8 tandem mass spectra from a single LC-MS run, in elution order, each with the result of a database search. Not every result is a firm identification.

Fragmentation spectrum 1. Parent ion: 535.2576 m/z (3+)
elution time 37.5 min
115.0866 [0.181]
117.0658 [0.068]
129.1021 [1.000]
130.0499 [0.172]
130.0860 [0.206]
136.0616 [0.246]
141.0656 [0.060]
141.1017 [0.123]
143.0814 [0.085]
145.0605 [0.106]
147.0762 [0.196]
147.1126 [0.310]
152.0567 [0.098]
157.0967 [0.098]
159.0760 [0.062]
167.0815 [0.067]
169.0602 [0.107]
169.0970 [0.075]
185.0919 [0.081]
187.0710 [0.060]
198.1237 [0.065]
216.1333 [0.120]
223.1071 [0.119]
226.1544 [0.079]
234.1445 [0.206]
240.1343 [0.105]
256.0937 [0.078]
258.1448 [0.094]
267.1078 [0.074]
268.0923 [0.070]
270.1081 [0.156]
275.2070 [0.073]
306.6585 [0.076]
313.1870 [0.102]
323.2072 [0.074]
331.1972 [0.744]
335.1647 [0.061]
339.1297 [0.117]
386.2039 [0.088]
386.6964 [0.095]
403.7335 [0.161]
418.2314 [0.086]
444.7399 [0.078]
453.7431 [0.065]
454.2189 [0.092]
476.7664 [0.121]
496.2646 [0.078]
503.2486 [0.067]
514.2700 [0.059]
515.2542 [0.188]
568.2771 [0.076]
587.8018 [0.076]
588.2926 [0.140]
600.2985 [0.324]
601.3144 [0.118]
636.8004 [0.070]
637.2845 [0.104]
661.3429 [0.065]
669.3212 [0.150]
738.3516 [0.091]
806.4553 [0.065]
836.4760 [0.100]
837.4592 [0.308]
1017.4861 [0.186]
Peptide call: AAN(+0.98)RTPPKS(+79.97)PGDPSK (85%); alternatively AANRTPPKS(+79.97)PGDPSK via the M+1 peak (5%)
Backbone bonds with an ion: 9 of 14
Taxon: Macaca mulatta
Residues the ladder does not order: N3-T5, P7-K8, G11-D12
Annotation, taking the likeliest candidate: 147.1126 is y1, 234.1445 is y2, 331.1972 is y3, 503.2486 is y5, 600.2985 is y6, 143.0814 is b2, 515.2542 is b5, 306.6585 is b6++, 837.4592 is b8, 637.2845 is b12++, 129.1021 is y1-H2O, 130.0860 is y1-NH3, 216.1333 is y2-H2O, 313.1870 is y3-H2O, 157.0967 is y3-H2O++, 669.3212 is y7-H3PO4, 335.1647 is y7-H3PO4++, 496.2646 is y10-H3PO4++, 453.7431 is b9-H3PO4++, 588.2926 is b12-H3PO4++, 115.0866 is a2, 159.0760 is int AN(+0.98)-CO, 167.0815 is int PS-H2O, 185.0919 is int PS, 187.0710 is int AN(+0.98), 226.1544 is int PK, 270.1081 is int PGD, 323.2072 is int PPK

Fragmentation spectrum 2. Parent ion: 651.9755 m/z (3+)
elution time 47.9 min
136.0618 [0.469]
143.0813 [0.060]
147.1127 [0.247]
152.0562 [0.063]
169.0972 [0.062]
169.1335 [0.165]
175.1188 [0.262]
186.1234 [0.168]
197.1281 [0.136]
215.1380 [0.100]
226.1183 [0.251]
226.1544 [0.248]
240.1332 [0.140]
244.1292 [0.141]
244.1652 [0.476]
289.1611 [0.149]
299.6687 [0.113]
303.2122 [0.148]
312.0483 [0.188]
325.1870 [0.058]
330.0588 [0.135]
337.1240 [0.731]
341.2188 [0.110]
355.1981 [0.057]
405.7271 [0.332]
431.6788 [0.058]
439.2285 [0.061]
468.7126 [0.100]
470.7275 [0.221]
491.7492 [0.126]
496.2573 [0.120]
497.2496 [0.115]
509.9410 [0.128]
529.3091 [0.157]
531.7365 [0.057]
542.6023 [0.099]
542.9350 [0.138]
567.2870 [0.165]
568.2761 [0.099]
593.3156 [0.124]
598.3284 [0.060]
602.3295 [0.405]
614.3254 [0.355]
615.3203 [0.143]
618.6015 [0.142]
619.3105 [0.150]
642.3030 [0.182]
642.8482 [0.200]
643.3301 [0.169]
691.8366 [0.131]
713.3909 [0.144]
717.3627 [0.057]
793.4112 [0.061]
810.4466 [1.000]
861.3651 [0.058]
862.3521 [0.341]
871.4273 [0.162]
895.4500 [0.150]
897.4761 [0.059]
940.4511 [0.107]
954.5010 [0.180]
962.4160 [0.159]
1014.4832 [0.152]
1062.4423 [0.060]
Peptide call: KGSLKN(+0.98)GS(+79.97)M(+15.99)GSPVNQQPK (70%); alternatively KGS(+79.97)LKNGSM(+15.99)GSPVNQQPK via the M+1 peak (10%); alternatively KGSLKNGS(+79.97)M(+15.99)GSPVNQQPK via the M+1 peak (5%)
Annotation, taking the likeliest candidate: 147.1127 is y1, 244.1652 is y2, 614.3254 is y5, 713.3909 is y6, 810.4466 is y7, 405.7271 is y7++, 897.4761 is y8, 954.5010 is y9, 186.1234 is b2, 226.1544 is y2-H2O, 355.1981 is y3-NH3, 169.0972 is b2-NH3, 619.3105 is precursor-H3PO4+++, 439.2285 is int PVNQ, 567.2870 is int PVNQQ

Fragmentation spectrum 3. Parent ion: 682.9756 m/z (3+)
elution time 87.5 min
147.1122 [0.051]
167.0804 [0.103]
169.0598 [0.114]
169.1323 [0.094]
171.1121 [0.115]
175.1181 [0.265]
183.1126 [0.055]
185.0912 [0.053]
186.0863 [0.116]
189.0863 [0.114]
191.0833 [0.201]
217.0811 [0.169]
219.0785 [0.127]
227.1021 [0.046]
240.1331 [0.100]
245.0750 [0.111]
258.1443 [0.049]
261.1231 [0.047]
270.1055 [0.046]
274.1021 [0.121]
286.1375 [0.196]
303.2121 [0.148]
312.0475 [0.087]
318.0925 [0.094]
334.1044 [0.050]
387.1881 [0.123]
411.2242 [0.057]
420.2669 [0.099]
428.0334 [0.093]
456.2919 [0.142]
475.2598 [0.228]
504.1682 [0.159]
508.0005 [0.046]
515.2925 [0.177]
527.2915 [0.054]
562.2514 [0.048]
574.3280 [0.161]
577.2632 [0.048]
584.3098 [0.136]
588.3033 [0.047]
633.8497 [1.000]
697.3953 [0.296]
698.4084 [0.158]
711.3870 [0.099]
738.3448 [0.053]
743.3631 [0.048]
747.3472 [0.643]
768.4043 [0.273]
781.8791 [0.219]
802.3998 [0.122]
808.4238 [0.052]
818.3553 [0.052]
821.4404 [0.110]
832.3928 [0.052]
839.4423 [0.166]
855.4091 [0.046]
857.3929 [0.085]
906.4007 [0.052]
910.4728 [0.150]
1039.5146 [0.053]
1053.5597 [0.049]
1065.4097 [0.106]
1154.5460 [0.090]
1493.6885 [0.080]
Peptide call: IGDTPS(+79.97)LEDEAAGHVTQAR (98%)
Backbone bonds with an ion: 12 of 18
Taxon: Macaca mulatta
Specificity: one end was not made by the enzyme
Residues the ladder does not order: I1-G2, P5-E8, T16-A18
Annotation: 175.1181 is y1, 475.2598 is y4, 574.3280 is y5, 711.3870 is y6, 768.4043 is y7, 839.4423 is y8, 910.4728 is y9, 1039.5146 is y10, 1154.5460 is y11, 171.1121 is b2, 286.1375 is b3, 387.1881 is b4, 821.4404 is y8-H2O, 411.2242 is y8-H2O++, 781.8791 is y15-H3PO4++, 832.3928 is y16-H3PO4++, 258.1443 is a3, 274.1021 is int GDT

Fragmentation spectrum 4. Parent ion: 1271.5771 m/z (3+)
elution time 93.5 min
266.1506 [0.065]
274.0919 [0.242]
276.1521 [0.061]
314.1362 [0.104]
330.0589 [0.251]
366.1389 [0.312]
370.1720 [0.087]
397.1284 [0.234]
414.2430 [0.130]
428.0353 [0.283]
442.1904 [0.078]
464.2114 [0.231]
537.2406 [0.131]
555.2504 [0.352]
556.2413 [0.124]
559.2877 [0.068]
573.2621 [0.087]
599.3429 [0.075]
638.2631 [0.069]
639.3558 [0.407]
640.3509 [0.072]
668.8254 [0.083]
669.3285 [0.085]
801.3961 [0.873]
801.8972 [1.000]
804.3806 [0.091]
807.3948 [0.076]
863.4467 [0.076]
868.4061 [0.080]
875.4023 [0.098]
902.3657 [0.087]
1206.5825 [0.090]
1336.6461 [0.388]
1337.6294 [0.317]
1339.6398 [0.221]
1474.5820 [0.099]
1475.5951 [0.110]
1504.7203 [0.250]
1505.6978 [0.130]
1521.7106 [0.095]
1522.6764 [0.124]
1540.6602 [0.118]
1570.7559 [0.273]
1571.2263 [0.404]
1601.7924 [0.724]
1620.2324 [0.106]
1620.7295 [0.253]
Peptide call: AGQGTSAPPEAS(+79.97)PTAAPESSTSFPPAPTSGMSHPQPAAR via the M+2 peak (30%); alternatively AGQGTSAPPEASPTAAPESS(+79.97)TSFPPAPTSGMSHPQPAAR via the M+2 peak (5%); alternatively AGQGTSAPPEASPTAAPES(+79.97)STSFPPAPTSGMSHPQPAAR via the M+2 peak (5%); alternatively AGQGTSAPPEASPTAAPESSTS(+79.97)FPPAPTSGMSHPQPAAR via the M+2 peak (5%); alternatively something else (55%)
Annotation, taking the likeliest candidate: 414.2430 is y4, 639.3558 is y6, 863.4467 is y8, 1336.6461 is y13, 668.8254 is y13++, 1504.7203 is y15, 1601.7924 is y16, 801.3961 is y16++, 1522.6764 is y30++, 573.2621 is b7, 1570.7559 is y32-H3PO4++, 555.2504 is b7-H2O, 556.2413 is b7-NH3, 266.1506 is int APP, 314.1362 is int PES, 669.3285 is y13++ isotope, 801.8972 is y16++ isotope

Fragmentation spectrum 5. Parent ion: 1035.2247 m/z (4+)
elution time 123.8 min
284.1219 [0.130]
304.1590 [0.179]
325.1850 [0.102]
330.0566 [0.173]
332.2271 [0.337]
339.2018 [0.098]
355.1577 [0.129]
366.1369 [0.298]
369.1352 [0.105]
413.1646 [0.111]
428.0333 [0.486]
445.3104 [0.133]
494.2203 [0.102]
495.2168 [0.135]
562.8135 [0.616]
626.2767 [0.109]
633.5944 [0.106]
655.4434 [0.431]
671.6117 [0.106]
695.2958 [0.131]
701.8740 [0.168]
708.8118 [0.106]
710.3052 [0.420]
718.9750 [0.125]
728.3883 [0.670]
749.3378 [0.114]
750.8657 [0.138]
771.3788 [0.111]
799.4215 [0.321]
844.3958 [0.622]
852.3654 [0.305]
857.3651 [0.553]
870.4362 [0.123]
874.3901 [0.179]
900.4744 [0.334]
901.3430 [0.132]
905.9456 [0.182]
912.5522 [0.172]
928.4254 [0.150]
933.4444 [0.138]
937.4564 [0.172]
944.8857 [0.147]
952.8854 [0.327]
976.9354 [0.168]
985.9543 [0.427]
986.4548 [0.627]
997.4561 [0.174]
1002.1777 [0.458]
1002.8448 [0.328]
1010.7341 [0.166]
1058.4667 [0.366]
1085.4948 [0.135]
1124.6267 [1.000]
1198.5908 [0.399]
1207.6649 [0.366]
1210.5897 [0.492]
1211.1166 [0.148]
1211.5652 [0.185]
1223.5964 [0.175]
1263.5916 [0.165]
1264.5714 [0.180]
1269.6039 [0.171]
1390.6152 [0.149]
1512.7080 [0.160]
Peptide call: HEEVSQFKEEGDASEDSPLSSASSQAVT(+79.97)PDEQPILGKK via the M+1 peak (45%); alternatively HEEVSQFKEEGDASEDSPLS(+79.97)SASSQAVTPDEQPILGKK via the M+1 peak (10%); alternatively HEEVSQFKEEGDASEDSPLSS(+79.97)ASSQAVTPDEQPILGKK via the M+1 peak (10%); alternatively HEEVSQFKEEGDASEDSPLSSAS(+79.97)SQAVTPDEQPILGKK via the M+1 peak (5%); alternatively something else (30%)
Annotation, taking the likeliest candidate: 332.2271 is y3, 445.3104 is y4, 655.4434 is y6, 912.5522 is y8, 1124.6267 is y10, 562.8135 is y10++, 495.2168 is b4, 710.3052 is b6, 857.3651 is b7, 952.8854 is b17++, 1207.6649 is y11-H3PO4, 339.2018 is int QPI, 355.1577 is int EQP

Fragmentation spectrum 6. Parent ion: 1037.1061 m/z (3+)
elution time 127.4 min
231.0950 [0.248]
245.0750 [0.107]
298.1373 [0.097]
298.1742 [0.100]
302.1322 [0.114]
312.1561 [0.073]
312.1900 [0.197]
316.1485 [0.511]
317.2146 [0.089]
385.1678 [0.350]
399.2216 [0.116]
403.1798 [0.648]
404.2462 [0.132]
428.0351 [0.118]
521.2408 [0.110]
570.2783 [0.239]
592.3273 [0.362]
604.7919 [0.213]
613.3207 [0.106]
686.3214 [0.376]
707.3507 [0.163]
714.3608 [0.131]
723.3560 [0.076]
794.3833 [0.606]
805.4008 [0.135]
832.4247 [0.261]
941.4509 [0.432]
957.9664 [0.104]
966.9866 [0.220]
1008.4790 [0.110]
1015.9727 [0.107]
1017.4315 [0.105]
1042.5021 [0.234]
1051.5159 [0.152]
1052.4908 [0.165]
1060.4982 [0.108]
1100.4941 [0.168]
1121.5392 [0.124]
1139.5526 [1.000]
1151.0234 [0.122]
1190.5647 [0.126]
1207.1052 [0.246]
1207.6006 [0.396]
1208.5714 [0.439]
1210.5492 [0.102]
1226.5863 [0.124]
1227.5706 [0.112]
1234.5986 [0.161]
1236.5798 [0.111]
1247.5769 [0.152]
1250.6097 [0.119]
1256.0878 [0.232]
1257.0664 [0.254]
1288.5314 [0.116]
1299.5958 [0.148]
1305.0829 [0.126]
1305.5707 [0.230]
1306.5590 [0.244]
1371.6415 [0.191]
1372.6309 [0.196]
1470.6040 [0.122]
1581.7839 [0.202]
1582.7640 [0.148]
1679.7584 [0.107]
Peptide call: unidentified

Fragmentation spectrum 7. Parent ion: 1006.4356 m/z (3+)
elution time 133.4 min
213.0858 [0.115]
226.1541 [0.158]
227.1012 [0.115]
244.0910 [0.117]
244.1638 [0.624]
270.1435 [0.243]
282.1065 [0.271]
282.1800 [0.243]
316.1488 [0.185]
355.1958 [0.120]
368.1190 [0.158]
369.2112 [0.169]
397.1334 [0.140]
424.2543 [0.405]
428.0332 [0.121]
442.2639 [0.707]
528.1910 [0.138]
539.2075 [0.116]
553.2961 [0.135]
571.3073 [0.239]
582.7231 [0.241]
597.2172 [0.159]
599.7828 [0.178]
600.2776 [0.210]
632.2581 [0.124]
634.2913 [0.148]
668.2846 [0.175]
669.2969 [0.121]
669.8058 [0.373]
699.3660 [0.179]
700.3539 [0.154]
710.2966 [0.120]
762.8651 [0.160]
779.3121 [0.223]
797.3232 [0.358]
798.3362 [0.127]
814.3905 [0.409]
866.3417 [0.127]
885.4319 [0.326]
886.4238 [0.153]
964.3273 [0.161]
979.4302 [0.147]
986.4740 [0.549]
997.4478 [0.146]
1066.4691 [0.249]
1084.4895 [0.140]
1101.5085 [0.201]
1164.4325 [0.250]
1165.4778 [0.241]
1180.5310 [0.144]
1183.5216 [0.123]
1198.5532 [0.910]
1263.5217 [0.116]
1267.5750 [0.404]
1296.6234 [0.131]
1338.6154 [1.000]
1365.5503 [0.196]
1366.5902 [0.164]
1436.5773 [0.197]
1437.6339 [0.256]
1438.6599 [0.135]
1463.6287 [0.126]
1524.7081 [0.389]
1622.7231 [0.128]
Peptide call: S(+79.97)LSPDDAESLSVLS(+79.97)VASPDTAN(+0.98)QEPTPK via the M+1 peak (80%); alternatively S(+79.97)LSPDDAESLSVLS(+79.97)VASPDTANQ(+0.98)EPTPK via the M+1 peak (10%)
Annotation, taking the likeliest candidate: 244.1638 is y2, 442.2639 is y4, 571.3073 is y5, 699.3660 is y6, 814.3905 is y7, 885.4319 is y8, 986.4740 is y9, 1101.5085 is y10, 1198.5532 is y11, 599.7828 is y11++, 368.1190 is b3, 226.1541 is y2-H2O, 424.2543 is y4-H2O, 553.2961 is y5-H2O, 1180.5310 is y11-H2O, 1267.5750 is y12-H2O, 634.2913 is y12-H2O++, 1338.6154 is y13-H2O, 669.8058 is y13-H2O++, 1438.6599 is y14-NH3, 1524.7081 is y15-H3PO4, 762.8651 is y15-H3PO4++, 270.1435 is b3-H3PO4, 668.2846 is b7-H3PO4, 797.3232 is b8-H3PO4, 964.3273 is b9-H2O, 997.4478 is b10-H3PO4, 1084.4895 is b11-H3PO4, 1164.4325 is b11-H2O, 1263.5217 is b12-H2O, 1296.6234 is b13-H3PO4, 1463.6287 is b14-H3PO4, 213.0858 is int PD, 227.1012 is int EP, 244.0910 is int N(+0.98)Q, 355.1958 is int VASP, 528.1910 is int PDDAE

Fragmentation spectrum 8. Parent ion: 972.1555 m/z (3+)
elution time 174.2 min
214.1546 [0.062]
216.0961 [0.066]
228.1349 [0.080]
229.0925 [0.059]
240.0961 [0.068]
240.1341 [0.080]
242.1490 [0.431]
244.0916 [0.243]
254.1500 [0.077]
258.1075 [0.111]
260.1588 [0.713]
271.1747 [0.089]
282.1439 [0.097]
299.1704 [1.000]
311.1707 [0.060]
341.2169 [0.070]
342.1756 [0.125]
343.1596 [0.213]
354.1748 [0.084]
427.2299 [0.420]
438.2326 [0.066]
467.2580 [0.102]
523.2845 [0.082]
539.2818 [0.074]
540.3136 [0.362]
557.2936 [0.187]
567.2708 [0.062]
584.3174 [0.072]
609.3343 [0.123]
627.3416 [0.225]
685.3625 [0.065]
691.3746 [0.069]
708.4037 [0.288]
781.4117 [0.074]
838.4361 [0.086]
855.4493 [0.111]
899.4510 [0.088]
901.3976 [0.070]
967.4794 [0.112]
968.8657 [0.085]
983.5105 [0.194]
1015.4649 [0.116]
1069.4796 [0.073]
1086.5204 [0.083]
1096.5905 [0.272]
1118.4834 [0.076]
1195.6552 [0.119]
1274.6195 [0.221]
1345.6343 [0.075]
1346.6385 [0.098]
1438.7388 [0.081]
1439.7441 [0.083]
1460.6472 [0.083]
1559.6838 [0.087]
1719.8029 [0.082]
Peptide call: NAIQLSVEQLVNEMASDDNKINN(+0.98)LLQ (30%); alternatively NAIQLSVEQLVNEMASDDNKIN(+0.98)NLLQ (30%); alternatively NAIQLSVEQLVNEMASDDN(+0.98)KINNLLQ (25%); alternatively something else (15%)
Annotation, taking the likeliest candidate: 260.1588 is y2, 1274.6195 is y11, 1345.6343 is y12, 1719.8029 is y15, 299.1704 is b3, 427.2299 is b4, 540.3136 is b5, 627.3416 is b6, 855.4493 is b8, 983.5105 is b9, 1096.5905 is b10, 1195.6552 is b11, 1438.7388 is b13, 242.1490 is y2-H2O, 901.3976 is y16-NH3++, 1086.5204 is y19-NH3++, 282.1439 is b3-NH3, 523.2845 is b5-NH3, 609.3343 is b6-H2O, 708.4037 is b7-H2O, 838.4361 is b8-NH3, 271.1747 is a3, 216.0961 is int NE-CO, 228.1349 is int IN, 240.0961 is int EQ-H2O, 244.0916 is int NE, 258.1075 is int EQ, 341.2169 is int QLV, 343.1596 is int VNE, 1346.6385 is y12 isotope, 1439.7441 is b13 isotope

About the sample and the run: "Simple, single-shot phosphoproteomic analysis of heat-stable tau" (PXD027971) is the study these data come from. Organisms in this study: Macaca mulatta and Rattus norvegicus. Experimental condition: material: dorsolateral prefrontal cortex; time: 28.6 years of age; age group: aged; extract: heat-stable fraction, TiO2 phosphopeptide enrichment. Protein digestion was performed with trypsin. These spectra were measured on Q Exactive.